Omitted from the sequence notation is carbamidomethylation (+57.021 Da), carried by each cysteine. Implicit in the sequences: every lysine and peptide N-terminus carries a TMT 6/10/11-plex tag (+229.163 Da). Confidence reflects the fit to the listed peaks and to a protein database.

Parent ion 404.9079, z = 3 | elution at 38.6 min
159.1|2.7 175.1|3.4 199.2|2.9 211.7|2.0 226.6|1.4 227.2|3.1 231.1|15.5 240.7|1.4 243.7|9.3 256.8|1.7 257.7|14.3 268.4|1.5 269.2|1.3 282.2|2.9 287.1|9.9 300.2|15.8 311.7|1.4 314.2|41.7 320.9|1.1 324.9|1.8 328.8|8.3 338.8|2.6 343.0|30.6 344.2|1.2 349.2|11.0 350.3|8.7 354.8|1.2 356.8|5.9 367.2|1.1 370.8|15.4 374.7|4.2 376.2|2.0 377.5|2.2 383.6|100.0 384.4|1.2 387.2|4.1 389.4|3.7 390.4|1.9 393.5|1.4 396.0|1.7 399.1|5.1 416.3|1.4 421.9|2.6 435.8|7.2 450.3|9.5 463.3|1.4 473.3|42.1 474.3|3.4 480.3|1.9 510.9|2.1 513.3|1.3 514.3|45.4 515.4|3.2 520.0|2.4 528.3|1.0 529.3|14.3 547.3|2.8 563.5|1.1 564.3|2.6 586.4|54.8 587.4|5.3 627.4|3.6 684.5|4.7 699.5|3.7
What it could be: {"M(+15.99)HLLGQLR": "almost certain"}
PTMs: oxidation on M1; Elemental formula: C50[13C]4H94N15[15N]O13S; Theoretical neutral mass: 1211.7012 Da; Backbone bonds with an ion: 4 of 7; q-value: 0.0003; Organism: Homo sapiens; Precursor neutral mass: 1211.702 Da; Stretches of unproven order: M1-H2, G5-L7
Fragment matches: {"175.1": "y1", "257.7": "b2^2", "314.2": "b3^2", "349.2": "a1", "370.8": "b4^2", "473.3": "y4", "474.3": "y4 iso1", "514.3": "b2", "515.4": "b2 iso1", "520.0": "b7^2", "586.4": "y5", "587.4": "y5 iso1", "627.4": "b3", "699.5": "y6"}

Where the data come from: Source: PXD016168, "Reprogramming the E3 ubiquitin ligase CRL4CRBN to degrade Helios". The material is from Homo sapiens. Conditions of this sample: run type: fraction series; strain: Jurkat; material: cells; health: T-cell acute lymphoblastic leukemia cell line; time: 4 hours; tmt channels: vehicle (DMSO) x3, ALV1 1 µM, ALV2 1 µM; fraction: 16. Cleavage enzyme: trypsin. Acquisition details: instrument Orbitrap Fusion Lumos, fragmentation CID. Expect fragment mass errors of up to 0.5 m/z.